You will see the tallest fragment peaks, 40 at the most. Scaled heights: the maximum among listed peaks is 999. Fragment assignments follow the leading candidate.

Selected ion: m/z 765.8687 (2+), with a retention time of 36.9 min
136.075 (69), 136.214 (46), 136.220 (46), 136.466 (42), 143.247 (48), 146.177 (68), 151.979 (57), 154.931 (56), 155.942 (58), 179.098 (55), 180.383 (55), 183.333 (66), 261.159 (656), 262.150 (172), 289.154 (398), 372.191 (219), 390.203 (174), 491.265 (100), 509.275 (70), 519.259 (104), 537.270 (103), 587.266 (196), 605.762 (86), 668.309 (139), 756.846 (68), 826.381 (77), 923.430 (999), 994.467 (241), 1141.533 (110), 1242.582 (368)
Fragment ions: 136.075 is imm(Y), 261.159 is a(2)+, 262.150 is y(2)+, 289.154 is b(2)+, 372.191 is b(3)-H2O+, 390.203 is b(3)+, 509.275 is a(4)+, 519.259 is b(4)-H2O+, 537.270 is b(4)+, 668.309 is y(6)+, 826.381 is y(8)+, 923.430 is y(9)+, 994.467 is y(10)+, 1141.533 is y(11)+, 1242.582 is y(12)+
Candidate sequences:
* (+26)-YVTFAPSAPGHDSR [medium, 75%]

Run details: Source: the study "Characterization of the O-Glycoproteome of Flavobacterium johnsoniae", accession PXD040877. Taxon: Flavobacterium johnsoniae UW101. Experimental condition: strain: UW101; extract: SDS-PAGE gel bands, trypsin digest. Enzyme: trypsin. Instrument = Orbitrap Fusion Lumos.